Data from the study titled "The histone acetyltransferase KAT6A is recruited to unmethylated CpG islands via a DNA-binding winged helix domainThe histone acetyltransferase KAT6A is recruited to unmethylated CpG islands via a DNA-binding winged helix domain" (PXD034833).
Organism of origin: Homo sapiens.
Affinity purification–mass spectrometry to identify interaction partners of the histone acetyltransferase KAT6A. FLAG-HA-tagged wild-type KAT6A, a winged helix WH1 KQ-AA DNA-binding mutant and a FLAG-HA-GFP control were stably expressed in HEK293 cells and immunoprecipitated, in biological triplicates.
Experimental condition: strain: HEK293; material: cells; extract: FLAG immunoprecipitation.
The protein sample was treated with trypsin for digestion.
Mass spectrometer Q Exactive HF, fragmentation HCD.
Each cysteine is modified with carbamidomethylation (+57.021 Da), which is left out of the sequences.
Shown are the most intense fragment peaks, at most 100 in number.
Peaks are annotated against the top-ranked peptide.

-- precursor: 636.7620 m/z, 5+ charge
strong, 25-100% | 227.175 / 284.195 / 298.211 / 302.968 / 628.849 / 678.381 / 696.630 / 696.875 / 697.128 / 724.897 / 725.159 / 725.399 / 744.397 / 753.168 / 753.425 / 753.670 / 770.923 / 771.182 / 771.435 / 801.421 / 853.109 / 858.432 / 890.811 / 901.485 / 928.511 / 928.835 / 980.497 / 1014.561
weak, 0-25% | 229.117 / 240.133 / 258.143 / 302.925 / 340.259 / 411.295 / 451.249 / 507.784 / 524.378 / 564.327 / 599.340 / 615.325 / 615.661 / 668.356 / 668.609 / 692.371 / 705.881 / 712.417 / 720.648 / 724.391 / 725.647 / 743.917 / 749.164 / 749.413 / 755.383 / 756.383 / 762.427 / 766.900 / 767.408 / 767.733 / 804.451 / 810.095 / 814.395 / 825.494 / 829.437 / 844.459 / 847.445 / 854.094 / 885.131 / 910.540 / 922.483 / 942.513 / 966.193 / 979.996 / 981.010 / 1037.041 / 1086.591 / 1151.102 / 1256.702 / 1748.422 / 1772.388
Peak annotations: {"901.49": "y8", "890.81": "y23^3", "928.51": "y24^3", "858.43": "y15^2", "853.11": "y22^3", "298.21": "int ALL", "628.85": "y11^2", "801.42": "y14^2", "678.38": "y12^2", "980.50": "y17^2 13C", "1014.56": "y9", "284.20": "b3", "844.46": "y7", "810.10": "y21^3", "922.48": "y16^2", "340.26": "int LLL", "564.33": "y10^2", "743.92": "y13^2", "966.19": "y25^3", "258.14": "y2-18", "724.39": "y19^3", "411.30": "int ALLL", "767.41": "y20^3", "615.66": "y16^3 13C", "980.00": "y17^2", "507.78": "y9^2", "1256.70": "y11", "451.25": "y8^2", "615.33": "y16^3"}
ID: VALLLLEKEVLDKNDMVELLGPRPFAEK
Certainty: 0.99
Modified residues: none; Formula: C145H243N35O42S; Theoretical neutral mass: 3178.7676 Da; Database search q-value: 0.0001